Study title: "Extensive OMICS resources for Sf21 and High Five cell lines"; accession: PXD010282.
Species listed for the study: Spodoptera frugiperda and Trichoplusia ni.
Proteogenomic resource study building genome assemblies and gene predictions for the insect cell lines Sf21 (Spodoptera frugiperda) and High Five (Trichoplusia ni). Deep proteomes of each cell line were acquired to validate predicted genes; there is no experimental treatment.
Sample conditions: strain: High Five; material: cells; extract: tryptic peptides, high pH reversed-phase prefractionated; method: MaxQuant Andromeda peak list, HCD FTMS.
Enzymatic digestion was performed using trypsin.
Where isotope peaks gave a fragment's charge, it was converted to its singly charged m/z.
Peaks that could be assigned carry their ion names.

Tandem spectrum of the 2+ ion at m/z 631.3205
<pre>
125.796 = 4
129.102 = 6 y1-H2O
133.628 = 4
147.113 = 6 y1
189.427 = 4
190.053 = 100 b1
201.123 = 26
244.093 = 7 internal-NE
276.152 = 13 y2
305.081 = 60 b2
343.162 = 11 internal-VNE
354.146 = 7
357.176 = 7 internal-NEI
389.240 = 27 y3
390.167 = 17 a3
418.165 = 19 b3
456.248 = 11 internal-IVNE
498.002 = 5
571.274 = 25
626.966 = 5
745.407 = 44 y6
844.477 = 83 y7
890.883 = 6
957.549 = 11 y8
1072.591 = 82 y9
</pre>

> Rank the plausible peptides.
1. [Acetyl]-M[Oxidation]DIVNEILEK (confidence 99%)

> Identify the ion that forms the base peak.
m/z 190.053, ion b1, the first residue (M), charge 1+.

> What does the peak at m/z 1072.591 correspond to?
That peak, m/z 1072.591, is y9: the last 9 residues (DIVNEILEK), charge 1+.